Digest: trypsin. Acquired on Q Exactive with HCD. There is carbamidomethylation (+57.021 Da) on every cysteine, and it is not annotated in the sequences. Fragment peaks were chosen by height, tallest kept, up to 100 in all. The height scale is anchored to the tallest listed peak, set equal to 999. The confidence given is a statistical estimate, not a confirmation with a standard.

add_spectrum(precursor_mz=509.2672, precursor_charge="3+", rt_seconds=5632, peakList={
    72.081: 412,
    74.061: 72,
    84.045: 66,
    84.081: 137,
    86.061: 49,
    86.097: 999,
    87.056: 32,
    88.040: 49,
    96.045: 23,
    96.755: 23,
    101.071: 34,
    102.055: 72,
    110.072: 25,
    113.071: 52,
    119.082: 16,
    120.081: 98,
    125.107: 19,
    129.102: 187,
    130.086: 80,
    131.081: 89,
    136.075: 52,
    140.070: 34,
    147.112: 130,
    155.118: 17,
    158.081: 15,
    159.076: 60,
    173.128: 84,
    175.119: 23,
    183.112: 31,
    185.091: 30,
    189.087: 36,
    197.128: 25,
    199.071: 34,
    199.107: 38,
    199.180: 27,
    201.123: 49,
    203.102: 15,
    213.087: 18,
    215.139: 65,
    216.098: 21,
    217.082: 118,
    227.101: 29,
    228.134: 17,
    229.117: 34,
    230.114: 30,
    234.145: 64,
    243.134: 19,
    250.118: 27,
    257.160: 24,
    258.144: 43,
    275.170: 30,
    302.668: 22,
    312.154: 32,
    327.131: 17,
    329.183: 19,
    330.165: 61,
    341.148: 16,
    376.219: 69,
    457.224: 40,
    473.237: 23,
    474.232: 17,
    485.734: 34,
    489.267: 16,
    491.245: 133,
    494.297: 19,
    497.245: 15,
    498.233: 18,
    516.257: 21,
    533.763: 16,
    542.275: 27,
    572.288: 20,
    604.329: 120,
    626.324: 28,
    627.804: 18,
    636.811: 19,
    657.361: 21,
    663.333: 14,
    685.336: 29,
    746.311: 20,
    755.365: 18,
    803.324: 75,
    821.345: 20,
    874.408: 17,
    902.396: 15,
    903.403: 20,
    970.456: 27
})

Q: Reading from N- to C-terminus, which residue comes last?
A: Lysine, written K.

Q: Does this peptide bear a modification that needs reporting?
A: No modification to report.

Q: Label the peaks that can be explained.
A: 86.097 imm L/I; 72.081 imm V; 129.102 y_1-H2O; 84.081 imm K-NH3; 147.112 y_1; 217.082 int(SE); 173.128 a_2; 130.086 y_1-NH3; 74.061 y_1 2+; 102.055 imm E; 84.045 imm E-H2O; 215.139 int(EI-CO); 330.165 b_3; 201.123 b_2; 189.087 int(SE-CO); 485.734 y_8 2+; 199.071 int(SE-H2O); 87.056 imm N; 312.154 b_3-H2O; 183.112 b_2-H2O; 626.324 y_5; 542.275 y_9 2+; 970.456 y_8; 110.072 imm H; 216.098 int(NT); 329.183 int(INT); 243.134 int(EI); 755.365 y_6; 228.134 int(IN); 533.763 y_9-NH3 2+; 489.267 y_4; 663.333 y_11 2+

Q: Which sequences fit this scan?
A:
1. LSEIINTEHENVK, 99%

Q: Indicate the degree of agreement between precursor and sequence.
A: Theory gives m/z 509.2667; the error is then +0.9 ppm.

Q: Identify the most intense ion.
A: m/z 86.097 is imm L/I: the immonium ion of leucine or isoleucine.

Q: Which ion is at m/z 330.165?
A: The peak at m/z 330.165 is assigned to b_3, which represents the first 3 residues (LSE), charge 1+.